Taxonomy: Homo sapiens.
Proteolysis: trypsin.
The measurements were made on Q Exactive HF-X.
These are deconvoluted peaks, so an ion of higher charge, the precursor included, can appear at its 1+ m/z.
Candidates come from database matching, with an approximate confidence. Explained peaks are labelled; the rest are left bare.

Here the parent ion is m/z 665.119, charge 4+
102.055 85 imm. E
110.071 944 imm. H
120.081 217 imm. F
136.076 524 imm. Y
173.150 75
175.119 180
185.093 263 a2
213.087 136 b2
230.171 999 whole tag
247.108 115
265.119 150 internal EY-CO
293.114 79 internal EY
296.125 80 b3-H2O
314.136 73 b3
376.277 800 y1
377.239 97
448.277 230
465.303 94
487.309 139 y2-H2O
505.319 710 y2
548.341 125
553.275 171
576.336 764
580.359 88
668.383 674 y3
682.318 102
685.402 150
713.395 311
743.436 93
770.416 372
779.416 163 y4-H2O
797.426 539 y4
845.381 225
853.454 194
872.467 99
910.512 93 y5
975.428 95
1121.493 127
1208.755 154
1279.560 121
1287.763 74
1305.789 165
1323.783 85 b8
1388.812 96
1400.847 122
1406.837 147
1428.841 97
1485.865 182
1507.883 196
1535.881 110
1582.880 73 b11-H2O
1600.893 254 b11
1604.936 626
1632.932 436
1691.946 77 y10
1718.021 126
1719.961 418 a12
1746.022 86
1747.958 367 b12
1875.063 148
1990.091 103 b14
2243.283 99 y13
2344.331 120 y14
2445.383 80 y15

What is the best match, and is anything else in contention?
DPTTGK[TMT6plex]HK[TMT6plex]GYGFIEYEK[TMT6plex] 99%

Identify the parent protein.
Poly(U)-binding-splicing factor PUF60 (PUF60, Q9UHX1), residues 260 to 276.